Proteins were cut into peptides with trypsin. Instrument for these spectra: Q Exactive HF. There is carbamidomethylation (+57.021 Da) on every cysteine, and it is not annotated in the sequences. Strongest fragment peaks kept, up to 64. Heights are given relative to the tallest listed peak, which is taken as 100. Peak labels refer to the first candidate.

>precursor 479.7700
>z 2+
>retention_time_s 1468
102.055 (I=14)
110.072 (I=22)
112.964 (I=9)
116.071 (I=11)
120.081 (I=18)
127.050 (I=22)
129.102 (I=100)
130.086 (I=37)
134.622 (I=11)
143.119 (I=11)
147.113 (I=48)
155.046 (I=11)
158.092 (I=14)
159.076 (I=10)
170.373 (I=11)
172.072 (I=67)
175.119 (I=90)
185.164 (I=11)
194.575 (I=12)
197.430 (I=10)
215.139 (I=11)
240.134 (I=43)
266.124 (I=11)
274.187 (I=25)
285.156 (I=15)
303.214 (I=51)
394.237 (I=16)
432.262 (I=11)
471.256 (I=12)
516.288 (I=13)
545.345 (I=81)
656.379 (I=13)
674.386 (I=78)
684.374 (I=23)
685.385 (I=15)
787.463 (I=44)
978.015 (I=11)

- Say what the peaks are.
  102.055 imm(E), 155.046 b2-NH3, 158.092 y1-NH3, 172.072 b2, 175.119 y1, 285.156 b3, 303.214 y2, 394.237 y6^2+, 432.262 y3, 471.256 prec-NH3^2+, 545.345 y4, 656.379 y5-H2O, 674.386 y5, 787.463 y6

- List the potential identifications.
  GNLELEKR - almost certain

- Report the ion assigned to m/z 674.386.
  Identity of m/z 674.386: y5 - the last 5 residues (ELEKR), charge 1+.

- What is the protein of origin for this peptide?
  Intersectin-1 (ITSN1, Q15811), residues 361 to 368.